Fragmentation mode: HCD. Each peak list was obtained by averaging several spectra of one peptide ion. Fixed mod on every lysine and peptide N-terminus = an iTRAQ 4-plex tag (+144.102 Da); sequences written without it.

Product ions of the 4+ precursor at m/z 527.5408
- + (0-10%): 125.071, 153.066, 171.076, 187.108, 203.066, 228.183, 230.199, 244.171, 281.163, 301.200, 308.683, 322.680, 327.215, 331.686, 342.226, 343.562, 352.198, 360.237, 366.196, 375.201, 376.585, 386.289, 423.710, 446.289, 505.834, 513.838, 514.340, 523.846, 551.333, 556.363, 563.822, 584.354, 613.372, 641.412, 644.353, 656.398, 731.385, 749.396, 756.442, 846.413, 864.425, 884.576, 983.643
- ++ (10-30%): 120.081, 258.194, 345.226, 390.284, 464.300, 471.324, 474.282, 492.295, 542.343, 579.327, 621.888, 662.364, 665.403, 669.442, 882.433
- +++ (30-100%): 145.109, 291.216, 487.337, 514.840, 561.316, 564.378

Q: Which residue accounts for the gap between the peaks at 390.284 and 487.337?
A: Delta = 97.053; match: proline (P) (residue mass 97.053).

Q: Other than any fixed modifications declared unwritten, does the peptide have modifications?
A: Yes. To report: phosphorylation on S12.

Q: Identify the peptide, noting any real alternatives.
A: ISFSTSDVSKLS[Phospho]PVK
Confidence in the match: 98%

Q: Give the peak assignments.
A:
- F immonium, 120.08
- cleaved tag, 145.11
- internal VS, 187.11
- internal SD, 203.07
- a1, 230.20
- y3(2+), 244.17
- b1, 258.19
- y1, 291.22
- b2-18, 327.22
- internal SK-18, 342.23
- b2, 345.23
- internal SK, 360.24
- internal KL, 386.29
- y2, 390.28
- a3, 464.30
- y6-98(2+), 471.32
- b3-18, 474.28
- y3, 487.34
- b3, 492.30
- y7-98(2+), 514.84
- a4, 551.33
- y4-98, 556.36
- b4-18, 561.32
- y8-98(2+), 564.38
- b4, 579.33
- y9-98(2+), 621.89
- b5-18, 662.36
- y10-98(2+), 665.40
- y5-98, 669.44
- b6-18, 749.40
- b7-18, 864.43
- b7, 882.43

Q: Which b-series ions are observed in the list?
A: b1, b2, b3, b4 and b7.